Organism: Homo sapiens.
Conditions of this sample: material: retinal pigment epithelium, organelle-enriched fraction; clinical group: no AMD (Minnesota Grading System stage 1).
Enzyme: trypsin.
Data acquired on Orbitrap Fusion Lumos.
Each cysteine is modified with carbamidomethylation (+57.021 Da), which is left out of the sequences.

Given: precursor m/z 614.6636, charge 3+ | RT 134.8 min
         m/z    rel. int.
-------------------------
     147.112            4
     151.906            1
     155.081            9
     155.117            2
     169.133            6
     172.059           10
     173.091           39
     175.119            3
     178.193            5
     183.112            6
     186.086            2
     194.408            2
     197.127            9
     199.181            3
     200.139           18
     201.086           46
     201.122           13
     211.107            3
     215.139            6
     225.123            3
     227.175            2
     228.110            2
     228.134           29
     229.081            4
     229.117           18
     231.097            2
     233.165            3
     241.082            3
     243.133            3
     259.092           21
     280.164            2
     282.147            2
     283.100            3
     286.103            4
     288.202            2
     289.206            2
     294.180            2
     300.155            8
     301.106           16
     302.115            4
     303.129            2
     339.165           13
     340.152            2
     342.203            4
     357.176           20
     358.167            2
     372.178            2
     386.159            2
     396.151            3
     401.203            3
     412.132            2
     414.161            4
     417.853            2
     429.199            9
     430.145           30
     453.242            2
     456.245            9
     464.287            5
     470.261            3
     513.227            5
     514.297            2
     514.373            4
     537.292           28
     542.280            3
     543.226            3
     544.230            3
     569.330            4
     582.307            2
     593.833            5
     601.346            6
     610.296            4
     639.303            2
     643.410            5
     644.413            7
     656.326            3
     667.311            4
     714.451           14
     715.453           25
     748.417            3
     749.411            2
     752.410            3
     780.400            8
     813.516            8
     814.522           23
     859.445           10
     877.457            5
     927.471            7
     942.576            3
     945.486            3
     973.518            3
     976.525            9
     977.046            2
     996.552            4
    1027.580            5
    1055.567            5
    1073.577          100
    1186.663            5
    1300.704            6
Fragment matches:
y1 +K: 147.112
y2 +F: 294.180
y4 +GL: 464.287
y5 +H: 601.346
y6 +F: 748.417
y7 +T[Formyl]: 877.457
y8 +V: 976.525
y9 +P: 1073.577
y9^2: 537.292
y10 +I: 1186.663
y10^2: 593.833
y11 +N: 1300.704
b2 +AE: 201.086
b3 +V: 300.155
b4 +E: 429.199
b5 +I: 542.280
b6 +N: 656.326
y7-18: 859.445
y9-18: 1055.567
b3-18: 282.147
b6-17: 639.303
a2: 173.091
a4: 401.203
int. EIN-18: 339.165
int. VEI: 342.203
int. EIN: 357.176
int. VEIN: 456.245
int. EINI: 470.261
int. PVT[Formyl]FH: 610.296
Best hit: AEVEINIPVT[Formyl]FHGLFK
Estimated confidence: 90%
Chemical formula: C87H132N20O24
Calculated mass: 1840.9723 Da
Error: -1.8 ppm
Explained intensity: 46%
Bonds covered: 13 of 15
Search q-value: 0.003
Neutral mass: 1840.969 Da